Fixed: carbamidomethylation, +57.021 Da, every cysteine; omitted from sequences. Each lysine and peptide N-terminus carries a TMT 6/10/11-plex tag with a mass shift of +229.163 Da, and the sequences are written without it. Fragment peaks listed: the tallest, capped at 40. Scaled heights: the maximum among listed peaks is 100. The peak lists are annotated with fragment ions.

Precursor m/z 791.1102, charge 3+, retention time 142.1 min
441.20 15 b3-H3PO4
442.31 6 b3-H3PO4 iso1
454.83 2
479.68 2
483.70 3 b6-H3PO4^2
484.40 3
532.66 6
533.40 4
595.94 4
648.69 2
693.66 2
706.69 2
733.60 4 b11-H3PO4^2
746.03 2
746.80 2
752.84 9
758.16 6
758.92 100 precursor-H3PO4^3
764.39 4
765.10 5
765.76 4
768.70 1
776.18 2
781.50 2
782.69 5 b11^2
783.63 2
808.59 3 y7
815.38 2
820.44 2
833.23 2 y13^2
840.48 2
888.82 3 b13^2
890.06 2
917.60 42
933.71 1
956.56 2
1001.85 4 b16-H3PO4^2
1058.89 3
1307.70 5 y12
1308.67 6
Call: AAS(ph)PAKPSSLDLVPNLPR
Estimated confidence: fairly high, 90%
Modifications: phosphorylation on S3
Theoretical neutral mass: 2370.3078 Da
Matched intensity: 54%
Backbone bonds with an ion: 4 of 17
Protein match: Synaptopodin (Synpo, Q8CC35)
Precursor neutral mass: 2370.309 Da
Order taken from the database: A1-A5, P7-D11, L12-V13, P14-R18

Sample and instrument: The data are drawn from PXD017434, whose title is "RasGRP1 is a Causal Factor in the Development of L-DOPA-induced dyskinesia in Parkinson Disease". This sample is of Mus musculus origin. Experimental condition: material: striatum; treatment: L-DOPA; extract: phosphopeptide enrichment (Fe-NTA). The proteins were cleaved with trypsin. Acquired on Orbitrap Fusion with CID. Low-resolution MS/MS; allow 0.5 m/z on fragment masses.